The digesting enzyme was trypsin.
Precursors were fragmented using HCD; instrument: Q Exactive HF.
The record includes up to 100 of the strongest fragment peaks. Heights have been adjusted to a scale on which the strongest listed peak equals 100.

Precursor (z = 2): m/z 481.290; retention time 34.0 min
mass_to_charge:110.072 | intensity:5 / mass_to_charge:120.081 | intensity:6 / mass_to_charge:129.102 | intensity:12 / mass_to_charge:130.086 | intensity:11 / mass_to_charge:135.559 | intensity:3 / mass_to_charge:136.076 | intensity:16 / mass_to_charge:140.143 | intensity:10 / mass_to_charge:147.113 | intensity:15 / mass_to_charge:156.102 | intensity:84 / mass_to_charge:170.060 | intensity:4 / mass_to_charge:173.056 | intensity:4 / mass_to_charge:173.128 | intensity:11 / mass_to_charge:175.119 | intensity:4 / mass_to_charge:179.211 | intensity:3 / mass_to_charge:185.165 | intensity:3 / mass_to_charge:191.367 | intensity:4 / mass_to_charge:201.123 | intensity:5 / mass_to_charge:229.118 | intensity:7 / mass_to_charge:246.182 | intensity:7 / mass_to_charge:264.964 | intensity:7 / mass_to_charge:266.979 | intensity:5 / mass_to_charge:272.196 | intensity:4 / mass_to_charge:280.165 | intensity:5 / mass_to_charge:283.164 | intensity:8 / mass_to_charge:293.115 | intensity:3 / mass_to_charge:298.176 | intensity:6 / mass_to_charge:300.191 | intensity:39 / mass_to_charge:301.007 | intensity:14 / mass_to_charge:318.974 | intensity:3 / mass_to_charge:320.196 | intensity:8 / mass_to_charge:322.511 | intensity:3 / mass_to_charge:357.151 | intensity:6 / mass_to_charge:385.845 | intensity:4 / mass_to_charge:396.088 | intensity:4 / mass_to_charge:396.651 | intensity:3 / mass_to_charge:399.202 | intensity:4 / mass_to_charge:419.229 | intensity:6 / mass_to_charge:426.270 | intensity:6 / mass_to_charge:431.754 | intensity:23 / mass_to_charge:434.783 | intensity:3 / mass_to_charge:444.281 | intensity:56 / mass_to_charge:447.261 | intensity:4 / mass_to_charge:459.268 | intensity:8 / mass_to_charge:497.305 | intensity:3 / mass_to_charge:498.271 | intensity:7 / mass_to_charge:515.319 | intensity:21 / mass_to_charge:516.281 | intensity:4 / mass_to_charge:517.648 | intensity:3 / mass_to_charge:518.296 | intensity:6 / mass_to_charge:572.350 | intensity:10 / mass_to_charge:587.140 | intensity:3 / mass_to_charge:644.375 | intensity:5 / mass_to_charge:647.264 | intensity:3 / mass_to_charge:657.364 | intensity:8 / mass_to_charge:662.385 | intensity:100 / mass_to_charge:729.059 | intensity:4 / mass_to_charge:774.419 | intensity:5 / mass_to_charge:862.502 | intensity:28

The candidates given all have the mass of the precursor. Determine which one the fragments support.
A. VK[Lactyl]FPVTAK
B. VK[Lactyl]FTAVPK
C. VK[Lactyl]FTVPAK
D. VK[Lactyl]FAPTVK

D, that is, VK[Lactyl]FAPTVK. b and y ions matched in the spectrum: 7 for A, 7 for B, 7 for C and 10 for D.

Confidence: 90%
Assignments: immonium F at 120.08; y1-H2O at 129.10; y1-NH3 at 130.09; y1 at 147.11; TV-CO internal at 173.13; TV internal at 201.12; y2 at 246.18; a2 at 272.20; PTV-H2O internal at 280.17; b2-NH3 at 283.16; PTV internal at 298.18; b2 at 300.19; K[Lactyl]FA internal at 419.23; y4-H2O at 426.27; y7²⁺ at 431.75; y4 at 444.28; b3 at 447.26; y5-H2O at 497.31; y5 at 515.32; K[Lactyl]FAP internal at 516.28; b4 at 518.30; y6-H2O at 644.38; y6 at 662.39; y7 at 862.50